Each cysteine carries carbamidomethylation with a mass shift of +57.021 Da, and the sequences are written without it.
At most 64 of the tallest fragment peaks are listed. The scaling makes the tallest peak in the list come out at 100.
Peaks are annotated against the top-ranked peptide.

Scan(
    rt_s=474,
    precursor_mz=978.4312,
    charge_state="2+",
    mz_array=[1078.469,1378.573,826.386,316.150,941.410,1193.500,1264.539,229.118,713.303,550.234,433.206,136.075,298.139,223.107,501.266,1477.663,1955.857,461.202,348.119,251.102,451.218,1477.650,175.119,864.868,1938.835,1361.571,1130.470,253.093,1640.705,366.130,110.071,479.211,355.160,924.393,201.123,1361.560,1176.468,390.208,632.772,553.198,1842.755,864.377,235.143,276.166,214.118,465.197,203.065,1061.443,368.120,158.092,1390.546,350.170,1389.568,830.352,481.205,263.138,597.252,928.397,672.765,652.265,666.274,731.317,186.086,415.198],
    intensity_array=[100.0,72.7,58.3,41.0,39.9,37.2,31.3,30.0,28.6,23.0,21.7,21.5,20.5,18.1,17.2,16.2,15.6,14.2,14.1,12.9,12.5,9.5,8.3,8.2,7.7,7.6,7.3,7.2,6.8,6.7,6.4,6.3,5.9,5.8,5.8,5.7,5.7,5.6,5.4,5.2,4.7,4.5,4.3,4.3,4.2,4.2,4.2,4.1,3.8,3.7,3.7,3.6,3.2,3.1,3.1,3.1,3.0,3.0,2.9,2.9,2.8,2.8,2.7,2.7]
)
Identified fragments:
* 110.071 = H immonium
* 136.075 = Y immonium
* 158.092 = y1-NH3
* 175.119 = y1
* 186.086 = internal-NA
* 201.123 = a2
* 203.065 = internal-DS
* 214.118 = internal-VN
* 223.107 = internal-SY-CO
* 229.118 = b2
* 235.143 = internal-YV-CO
* 251.102 = internal-SY
* 253.093 = internal-DH
* 263.138 = internal-YV
* 276.166 = y2
* 298.139 = b3-H2O
* 316.150 = b3
* 348.119 = internal-DSY-H2O
* 350.170 = internal-SYV
* 366.130 = internal-DSY
* 368.120 = internal-DHD
* 390.208 = y3
* 451.218 = a4
* 461.202 = b4-H2O
* 465.197 = internal-DSYV
* 479.211 = b4
* 481.205 = internal-DHDL
* 550.234 = y4
* 597.252 = y9^2
* 632.772 = y10^2
* 713.303 = y5
* 826.386 = y6
* 864.377 = y14^2
* 924.393 = y7-NH3
* 941.410 = y7
* 1061.443 = y8-NH3
* 1078.469 = y8
* 1130.470 = b10
* 1176.468 = y9-NH3
* 1193.500 = y9
* 1264.539 = y10
* 1361.560 = y11-NH3
* 1378.573 = y11
* 1477.650 = y12
* 1640.705 = y13
* 1842.755 = y15
* 1955.857 = precursor
Best match: LDSYVNADHDLYCNTR (0.99)
Mods: only the fixed ones | Formula: C82H122N24O30S | Matched intensity: 86% | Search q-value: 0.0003 | Measured neutral mass: 1954.848 Da | Residues the ladder does not order: none

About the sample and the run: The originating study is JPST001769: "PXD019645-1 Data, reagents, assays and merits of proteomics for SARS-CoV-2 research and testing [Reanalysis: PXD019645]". Enzyme used for proteolysis: trypsin. Instrument | Orbitrap Fusion Lumos.